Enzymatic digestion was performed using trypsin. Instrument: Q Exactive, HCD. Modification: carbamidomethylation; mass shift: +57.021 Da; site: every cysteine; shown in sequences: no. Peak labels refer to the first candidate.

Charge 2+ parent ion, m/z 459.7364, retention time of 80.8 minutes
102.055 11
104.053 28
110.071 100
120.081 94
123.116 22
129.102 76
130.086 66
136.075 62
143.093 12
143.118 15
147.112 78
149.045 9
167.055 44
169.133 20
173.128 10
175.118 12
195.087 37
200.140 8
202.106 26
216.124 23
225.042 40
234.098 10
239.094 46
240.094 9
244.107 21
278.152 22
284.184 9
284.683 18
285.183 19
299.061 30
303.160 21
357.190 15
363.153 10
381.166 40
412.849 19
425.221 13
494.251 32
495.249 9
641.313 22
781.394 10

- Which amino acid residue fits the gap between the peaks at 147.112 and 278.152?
  Peak-to-peak difference 131.040; matches methionine (M), residue mass 131.040.

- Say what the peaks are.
  * 104.053 = immonium M
* 110.071 = immonium H
* 120.081 = immonium F
* 129.102 = y1-H2O
* 130.086 = y1-NH3
* 147.112 = y1
* 195.087 = b2
* 244.107 = int(GW)
* 278.152 = y2
* 357.190 = int(GWL)
* 363.153 = b3-H2O
* 381.166 = b3
* 425.221 = y3
* 494.251 = b4
* 641.313 = b5

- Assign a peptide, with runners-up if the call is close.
  #1 HGWLFMK: 0.99

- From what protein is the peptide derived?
  Sip3 protein (DASC09_009280, A0AAV5QFJ5, Saccharomycopsis crataegensis), residues 317 to 323.

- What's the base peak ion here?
  That peak, m/z 110.071, is immonium H: the immonium ion of histidine.